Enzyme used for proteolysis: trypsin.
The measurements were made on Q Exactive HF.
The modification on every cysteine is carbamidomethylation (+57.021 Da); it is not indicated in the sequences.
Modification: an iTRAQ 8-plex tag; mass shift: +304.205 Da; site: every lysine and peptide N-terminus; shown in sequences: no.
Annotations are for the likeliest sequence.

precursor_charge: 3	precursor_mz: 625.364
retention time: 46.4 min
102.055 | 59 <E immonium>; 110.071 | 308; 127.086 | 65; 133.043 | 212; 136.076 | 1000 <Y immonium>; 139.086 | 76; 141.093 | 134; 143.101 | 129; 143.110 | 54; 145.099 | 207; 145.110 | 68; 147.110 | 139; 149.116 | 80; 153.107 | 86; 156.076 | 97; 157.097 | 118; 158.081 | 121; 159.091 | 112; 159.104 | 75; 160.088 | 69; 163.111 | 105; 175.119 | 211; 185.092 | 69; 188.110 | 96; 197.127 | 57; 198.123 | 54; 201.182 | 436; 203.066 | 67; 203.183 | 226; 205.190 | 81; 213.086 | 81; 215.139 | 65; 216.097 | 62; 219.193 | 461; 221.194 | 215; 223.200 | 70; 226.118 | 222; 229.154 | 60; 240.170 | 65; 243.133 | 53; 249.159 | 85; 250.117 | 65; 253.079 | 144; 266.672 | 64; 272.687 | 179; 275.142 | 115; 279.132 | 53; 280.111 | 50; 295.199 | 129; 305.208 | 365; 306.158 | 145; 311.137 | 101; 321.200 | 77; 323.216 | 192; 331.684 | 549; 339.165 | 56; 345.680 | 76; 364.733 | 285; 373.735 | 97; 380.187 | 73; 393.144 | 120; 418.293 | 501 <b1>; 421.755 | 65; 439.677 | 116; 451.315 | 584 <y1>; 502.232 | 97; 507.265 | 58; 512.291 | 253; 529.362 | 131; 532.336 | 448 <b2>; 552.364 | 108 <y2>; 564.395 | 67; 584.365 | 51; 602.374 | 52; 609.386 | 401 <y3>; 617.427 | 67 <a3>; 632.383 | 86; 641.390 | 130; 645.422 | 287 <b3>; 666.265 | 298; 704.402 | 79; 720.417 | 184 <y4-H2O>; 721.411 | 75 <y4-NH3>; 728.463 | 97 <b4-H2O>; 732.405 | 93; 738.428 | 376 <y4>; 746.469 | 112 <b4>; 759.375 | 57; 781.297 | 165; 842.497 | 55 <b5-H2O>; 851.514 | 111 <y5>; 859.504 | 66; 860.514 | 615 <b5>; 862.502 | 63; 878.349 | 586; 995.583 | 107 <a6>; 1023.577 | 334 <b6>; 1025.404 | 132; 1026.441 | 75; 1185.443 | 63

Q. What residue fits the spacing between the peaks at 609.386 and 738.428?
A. The step is 129.042; glutamate (E) has residue mass 129.043 and matches it.

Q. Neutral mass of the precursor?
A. Take the m/z, subtract 1.00728, multiply what remains by 3, and you get 1873.070 Da.

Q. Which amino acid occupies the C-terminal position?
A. Lysine (K)

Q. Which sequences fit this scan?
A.
1. INITNYIEGTK	0.99

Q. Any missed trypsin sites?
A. No site was missed.

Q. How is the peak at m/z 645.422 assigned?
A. The ion b3 gives the peak at m/z 645.422; it corresponds to the first 3 residues (INI), charge 1+.

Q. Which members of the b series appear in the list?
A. b1, b2, b3, b4, b5 and b6.